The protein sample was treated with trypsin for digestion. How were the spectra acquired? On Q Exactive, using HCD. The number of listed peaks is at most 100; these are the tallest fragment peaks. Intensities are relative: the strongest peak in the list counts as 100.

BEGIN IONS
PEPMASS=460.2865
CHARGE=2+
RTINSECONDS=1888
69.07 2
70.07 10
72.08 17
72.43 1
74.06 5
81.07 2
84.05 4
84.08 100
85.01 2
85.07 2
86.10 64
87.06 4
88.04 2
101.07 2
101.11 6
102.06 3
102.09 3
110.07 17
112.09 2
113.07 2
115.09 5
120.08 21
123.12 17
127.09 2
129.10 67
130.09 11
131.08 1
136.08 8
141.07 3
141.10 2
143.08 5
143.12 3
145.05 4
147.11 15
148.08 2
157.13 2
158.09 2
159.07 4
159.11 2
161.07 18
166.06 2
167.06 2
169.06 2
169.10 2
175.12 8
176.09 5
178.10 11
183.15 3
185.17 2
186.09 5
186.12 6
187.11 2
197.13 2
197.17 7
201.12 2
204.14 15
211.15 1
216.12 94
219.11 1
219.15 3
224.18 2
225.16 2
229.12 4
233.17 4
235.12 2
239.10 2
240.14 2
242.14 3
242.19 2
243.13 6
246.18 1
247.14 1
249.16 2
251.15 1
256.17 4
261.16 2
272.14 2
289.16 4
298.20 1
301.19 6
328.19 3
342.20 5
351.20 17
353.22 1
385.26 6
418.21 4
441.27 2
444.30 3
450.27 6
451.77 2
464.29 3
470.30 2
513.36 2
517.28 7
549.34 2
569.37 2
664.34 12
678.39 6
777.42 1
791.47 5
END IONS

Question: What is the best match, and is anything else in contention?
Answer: KLEVVFGK (99%)

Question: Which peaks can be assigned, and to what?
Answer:
- immonium V, 72.08
- immonium E-H2O, 84.05
- immonium K-NH3, 84.08
- immonium L/I, 86.10
- a1, 101.11
- immonium E, 102.06
- immonium F, 120.08
- y1-H2O, 129.10
- y1-NH3, 130.09
- y1, 147.11
- y2-H2O, 186.12
- y2-NH3, 187.11
- y2, 204.14
- b2-H2O, 224.18
- b2-NH3, 225.16
- b2, 242.19
- internal-EVV, 328.19
- internal-LEV, 342.20
- y3, 351.20
- b3-H2O, 353.22
- internal-LEVV, 441.27
- y4, 450.27
- precursor-NH3^2, 451.77
- b4, 470.30
- y5, 549.34
- b5, 569.37
- y6, 678.39
- y7, 791.47
Probable second peptide in the scan: AAIFVENR, charge 2, m/z 460.26; its peaks: b2 143.08, y1 175.12, b3 256.17, y2 289.16, y3 418.21, y4 517.28, y5 664.34